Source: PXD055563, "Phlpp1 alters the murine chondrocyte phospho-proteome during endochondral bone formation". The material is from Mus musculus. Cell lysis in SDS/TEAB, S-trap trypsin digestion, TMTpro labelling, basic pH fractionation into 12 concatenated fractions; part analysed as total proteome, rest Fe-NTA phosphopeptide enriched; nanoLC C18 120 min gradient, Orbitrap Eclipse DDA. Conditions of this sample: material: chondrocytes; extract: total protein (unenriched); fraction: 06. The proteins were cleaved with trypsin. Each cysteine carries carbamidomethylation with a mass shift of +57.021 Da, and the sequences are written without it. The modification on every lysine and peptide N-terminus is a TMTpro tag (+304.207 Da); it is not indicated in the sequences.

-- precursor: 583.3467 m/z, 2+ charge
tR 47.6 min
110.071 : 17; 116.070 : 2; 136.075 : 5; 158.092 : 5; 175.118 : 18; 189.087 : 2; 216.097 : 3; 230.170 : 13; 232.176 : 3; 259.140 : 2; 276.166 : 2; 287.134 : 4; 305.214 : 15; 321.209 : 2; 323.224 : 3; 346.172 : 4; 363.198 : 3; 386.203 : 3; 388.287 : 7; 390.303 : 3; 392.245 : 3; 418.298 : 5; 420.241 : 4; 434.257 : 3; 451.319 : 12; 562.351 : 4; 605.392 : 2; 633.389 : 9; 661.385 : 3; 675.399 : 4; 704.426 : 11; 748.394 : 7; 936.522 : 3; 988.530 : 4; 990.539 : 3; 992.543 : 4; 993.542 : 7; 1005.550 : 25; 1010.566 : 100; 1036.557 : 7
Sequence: LSGAAVSTR (confidence 0.99)
Molecular formula: C43[13C]7H89N13[15N]2O16
Calculated mass: 1164.6787 Da
Precursor mass error: +0.1 ppm
Share of listed intensity explained: 29%
Bonds covered: 7 of 8
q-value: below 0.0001
Fragment ions:
110.071 : 17 (?); 116.070 : 2 (?); 136.075 : 5 (?); 158.092 : 5 (y1-NH3); 175.118 : 18 (y1); 189.087 : 2 (?); 216.097 : 3 (int SGA); 230.170 : 13 (?); 232.176 : 3 (?); 259.140 : 2 (y2-NH3); 276.166 : 2 (y2); 287.134 : 4 (int SGAA); 305.214 : 15 (whole tag); 321.209 : 2 (?); 323.224 : 3 (?); 346.172 : 4 (y3-NH3); 363.198 : 3 (y3); 386.203 : 3 (?); 388.287 : 7 (?); 390.303 : 3 (a1); 392.245 : 3 (?); 418.298 : 5 (b1); 420.241 : 4 (?); 434.257 : 3 (?); 451.319 : 12 (?); 562.351 : 4 (b3); 605.392 : 2 (a4); 633.389 : 9 (b4); 661.385 : 3 (?); 675.399 : 4 (?); 704.426 : 11 (b5); 748.394 : 7 (y8); 936.522 : 3 (?); 988.530 : 4 (?); 990.539 : 3 (?); 992.543 : 4 (?); 993.542 : 7 (?); 1005.550 : 25 (?); 1010.566 : 100 (?); 1036.557 : 7 (?)